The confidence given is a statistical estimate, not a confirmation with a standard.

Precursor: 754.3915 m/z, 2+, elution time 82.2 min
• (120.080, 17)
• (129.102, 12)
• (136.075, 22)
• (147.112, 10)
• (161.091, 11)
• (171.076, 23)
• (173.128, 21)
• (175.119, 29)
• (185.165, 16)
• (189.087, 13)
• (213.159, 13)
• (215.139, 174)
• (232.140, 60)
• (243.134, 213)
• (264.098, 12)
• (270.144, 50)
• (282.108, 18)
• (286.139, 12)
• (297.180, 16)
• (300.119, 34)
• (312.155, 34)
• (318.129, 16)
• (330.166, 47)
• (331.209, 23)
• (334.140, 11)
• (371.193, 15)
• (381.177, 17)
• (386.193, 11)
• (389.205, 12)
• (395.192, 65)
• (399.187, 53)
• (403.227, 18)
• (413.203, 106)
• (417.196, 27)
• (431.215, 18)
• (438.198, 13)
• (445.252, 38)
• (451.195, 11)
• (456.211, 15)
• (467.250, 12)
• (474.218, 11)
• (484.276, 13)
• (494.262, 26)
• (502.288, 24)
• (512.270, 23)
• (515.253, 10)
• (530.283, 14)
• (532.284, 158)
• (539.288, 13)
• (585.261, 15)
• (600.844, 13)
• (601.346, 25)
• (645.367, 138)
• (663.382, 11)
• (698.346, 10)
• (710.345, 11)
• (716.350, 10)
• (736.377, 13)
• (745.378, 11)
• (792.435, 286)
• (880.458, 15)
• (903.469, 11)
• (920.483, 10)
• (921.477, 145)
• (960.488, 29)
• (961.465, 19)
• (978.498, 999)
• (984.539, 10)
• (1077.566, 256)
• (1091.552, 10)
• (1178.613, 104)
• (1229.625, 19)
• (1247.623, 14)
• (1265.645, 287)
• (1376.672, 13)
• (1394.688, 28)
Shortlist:
1. IESTVGEFLSNVGR [secure]
Molecular formula: C65H106N18O23
Calculated monoisotopic mass: 1506.7678 Da
Explained intensity: 84%
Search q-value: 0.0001
Taxon: Pisum sativum
Measured neutral mass: 1506.768 Da
Labelled peaks: immonium F 120.080, int ST-CO 161.091, int ST-H2O 171.076, y1 175.119, int ST 189.087, a2 215.139, y2 232.140, b2 243.134, int VGE 286.139, int EST-H2O 300.119, b3-H2O 312.155, int EST 318.129, b3 330.166, y3 331.209, int GEF 334.140, b4-H2O 413.203, int ESTV 417.196, b4 431.215, y4 445.252, a5 502.288, b5-H2O 512.270, y5-NH3 515.253, b5 530.283, y5 532.284, y10²⁺ 539.288, y6 645.367, b7 716.350, precursor-H2O²⁺ 745.378, y7 792.435, y8-H2O 903.469, y8 921.477, y9-H2O 960.488, y9-NH3 961.465, y9 978.498, y10 1077.566, y11 1178.613, y12 1265.645, y13-H2O 1376.672, y13 1394.688

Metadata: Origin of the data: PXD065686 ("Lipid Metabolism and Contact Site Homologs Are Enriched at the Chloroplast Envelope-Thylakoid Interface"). The biological material was derived from Lathyrus oleraceus. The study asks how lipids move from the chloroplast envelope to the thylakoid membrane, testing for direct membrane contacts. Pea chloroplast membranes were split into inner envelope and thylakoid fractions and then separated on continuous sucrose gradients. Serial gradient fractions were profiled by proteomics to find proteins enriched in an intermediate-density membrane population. The sample: material: chloroplast membrane fraction; extract: sucrose gradient membrane fraction, in-gel tryptic digest. Proteins were cut into peptides with trypsin. The measurements were made on Orbitrap Eclipse.